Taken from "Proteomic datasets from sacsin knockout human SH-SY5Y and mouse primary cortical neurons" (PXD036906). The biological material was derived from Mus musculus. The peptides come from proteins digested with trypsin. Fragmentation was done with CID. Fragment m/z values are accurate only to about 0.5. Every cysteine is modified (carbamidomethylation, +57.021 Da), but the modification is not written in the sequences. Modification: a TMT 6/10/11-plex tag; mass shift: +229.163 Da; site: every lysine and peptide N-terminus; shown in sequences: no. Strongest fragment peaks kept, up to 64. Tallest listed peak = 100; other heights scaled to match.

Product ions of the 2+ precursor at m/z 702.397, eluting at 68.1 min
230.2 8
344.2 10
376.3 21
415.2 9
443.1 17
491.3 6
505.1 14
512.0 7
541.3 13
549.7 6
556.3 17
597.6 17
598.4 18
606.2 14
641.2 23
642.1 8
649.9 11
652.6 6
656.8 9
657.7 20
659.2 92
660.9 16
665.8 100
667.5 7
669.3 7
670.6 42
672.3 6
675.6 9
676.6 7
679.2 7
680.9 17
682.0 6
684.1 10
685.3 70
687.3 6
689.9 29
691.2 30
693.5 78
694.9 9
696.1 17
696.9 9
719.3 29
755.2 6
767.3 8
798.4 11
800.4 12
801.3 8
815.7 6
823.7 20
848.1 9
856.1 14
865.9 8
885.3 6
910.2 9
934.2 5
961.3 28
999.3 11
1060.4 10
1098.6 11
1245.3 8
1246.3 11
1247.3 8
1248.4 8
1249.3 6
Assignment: NVLELSNVMR
ID confidence: 0.99
PTMs: only the fixed ones
Chemical formula: C57[13C]4H107N16[15N]O18S
Explained intensity: 26%
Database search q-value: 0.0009
Protein match: Receptor-type tyrosine-protein phosphatase F (Ptprf, A2A8L5)
Location: 283-292
Protein's organism: Mus musculus
Residues the ladder does not order: S6-V8, M9-R10
Ions assigned: b1 344.2, a2 415.2, b2 443.1, b3 556.3, y5 606.2, b4 685.3, precursor-H2O 2+ 693.5, y6 719.3, b5 798.4, y9 1060.4, b8 1098.6